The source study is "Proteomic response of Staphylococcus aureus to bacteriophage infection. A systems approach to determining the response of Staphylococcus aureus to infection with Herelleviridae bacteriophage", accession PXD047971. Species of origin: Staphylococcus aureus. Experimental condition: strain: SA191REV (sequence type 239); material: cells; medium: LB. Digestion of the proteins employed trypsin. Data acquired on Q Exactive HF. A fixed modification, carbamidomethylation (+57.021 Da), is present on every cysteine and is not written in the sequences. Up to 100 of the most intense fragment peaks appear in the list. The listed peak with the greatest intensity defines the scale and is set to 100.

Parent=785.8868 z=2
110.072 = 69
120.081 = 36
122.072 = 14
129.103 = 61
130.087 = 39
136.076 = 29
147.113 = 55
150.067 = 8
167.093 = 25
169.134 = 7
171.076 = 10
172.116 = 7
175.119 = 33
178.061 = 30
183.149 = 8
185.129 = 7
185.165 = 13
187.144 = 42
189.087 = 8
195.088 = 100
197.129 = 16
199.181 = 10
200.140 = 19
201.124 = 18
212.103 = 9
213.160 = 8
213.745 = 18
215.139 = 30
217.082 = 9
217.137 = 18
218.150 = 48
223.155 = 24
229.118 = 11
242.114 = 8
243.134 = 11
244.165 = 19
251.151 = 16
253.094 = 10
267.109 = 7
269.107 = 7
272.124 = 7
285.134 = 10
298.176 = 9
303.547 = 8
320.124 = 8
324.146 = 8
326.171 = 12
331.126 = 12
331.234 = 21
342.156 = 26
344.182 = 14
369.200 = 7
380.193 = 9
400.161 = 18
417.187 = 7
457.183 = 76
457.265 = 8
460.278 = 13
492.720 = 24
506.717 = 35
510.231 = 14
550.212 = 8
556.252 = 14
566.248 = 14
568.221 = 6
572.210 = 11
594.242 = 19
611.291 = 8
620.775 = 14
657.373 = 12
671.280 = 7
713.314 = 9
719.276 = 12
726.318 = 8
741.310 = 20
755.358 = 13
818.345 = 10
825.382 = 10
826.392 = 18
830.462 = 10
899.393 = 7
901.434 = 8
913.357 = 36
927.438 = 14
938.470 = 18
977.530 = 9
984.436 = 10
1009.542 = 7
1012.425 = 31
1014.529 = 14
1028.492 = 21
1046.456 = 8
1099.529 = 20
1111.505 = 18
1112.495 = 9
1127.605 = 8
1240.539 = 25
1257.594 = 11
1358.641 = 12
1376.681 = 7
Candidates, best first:
* GHFDHFGDVVELAK (99%)
PTMs: none | Mass error: +0.9 ppm | Cleavages seen: 11 of 13 | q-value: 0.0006 | Source protein: UPF0173 metal-dependent hydrolase SAV1707 (SAV1707, P67325) | Location: 49-62 | Termini: one end was not made by the enzyme | Order not shown by the fragments: G1-H2, G7-D8
Ions assigned: H immonium = 110.072 | F immonium = 120.081 | y1-H2O = 129.103 | y1-NH3 = 130.087 | y1 = 147.113 | a2 = 167.093 | internal LA = 185.129 | b2 = 195.088 | y2-H2O = 200.140 | y2-NH3 = 201.124 | internal EL-CO = 215.139 | y2 = 218.150 | internal VE = 229.118 | internal EL = 243.134 | internal DH = 253.094 | internal GDV = 272.124 | internal HF = 285.134 | internal FGD = 320.124 | b3-H2O = 324.146 | y3 = 331.234 | b3 = 342.156 | internal HFD = 400.161 | b4 = 457.183 | y4 = 460.278 | b9++ = 506.717 | b10++ = 556.252 | a5 = 566.248 | b5 = 594.242 | b11++ = 620.775 | a6 = 713.314 | b6 = 741.310 | y8 = 830.462 | b8 = 913.357 | y9 = 977.530 | a9 = 984.436 | b9 = 1012.425 | b10 = 1111.505 | b11 = 1240.539 | y12 = 1376.681